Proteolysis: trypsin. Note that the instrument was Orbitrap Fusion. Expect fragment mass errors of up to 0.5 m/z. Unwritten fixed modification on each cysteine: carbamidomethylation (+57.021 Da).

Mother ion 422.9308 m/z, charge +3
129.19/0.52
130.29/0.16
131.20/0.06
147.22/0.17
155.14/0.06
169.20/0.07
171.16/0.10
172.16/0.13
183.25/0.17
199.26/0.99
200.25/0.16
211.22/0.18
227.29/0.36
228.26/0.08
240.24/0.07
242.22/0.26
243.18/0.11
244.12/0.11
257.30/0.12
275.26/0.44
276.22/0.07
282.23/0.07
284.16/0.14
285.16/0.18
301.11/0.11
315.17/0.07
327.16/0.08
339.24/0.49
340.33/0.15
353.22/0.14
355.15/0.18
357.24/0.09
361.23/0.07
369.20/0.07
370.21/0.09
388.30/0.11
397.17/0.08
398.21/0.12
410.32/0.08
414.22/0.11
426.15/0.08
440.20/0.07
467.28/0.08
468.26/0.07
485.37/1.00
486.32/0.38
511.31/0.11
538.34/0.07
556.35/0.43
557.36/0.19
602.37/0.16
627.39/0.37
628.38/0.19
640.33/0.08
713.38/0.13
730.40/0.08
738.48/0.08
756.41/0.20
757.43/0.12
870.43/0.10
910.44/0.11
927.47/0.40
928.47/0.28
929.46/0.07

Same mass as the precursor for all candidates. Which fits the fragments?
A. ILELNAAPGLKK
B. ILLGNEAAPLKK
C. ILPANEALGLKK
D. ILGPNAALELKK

Candidate B, ILLGNEAAPLKK.

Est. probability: 0.99
Labelled peaks: 129.19 y1-H2O, 147.22 y1, 199.26 a2, 227.29 b2, 257.30 y2-H2O, 275.26 y2, 388.30 y3, 397.17 b4, 440.20 b9²⁺, 467.28 y4-H2O, 485.37 y4, 486.32 y4 iso1, 511.31 b5, 538.34 y5-H2O, 556.35 y5, 557.36 y5 iso1, 627.39 y6, 628.38 y6 iso1, 640.33 b6, 756.41 y7, 757.43 y7 iso1, 870.43 y8, 927.47 y9, 928.47 y9 iso1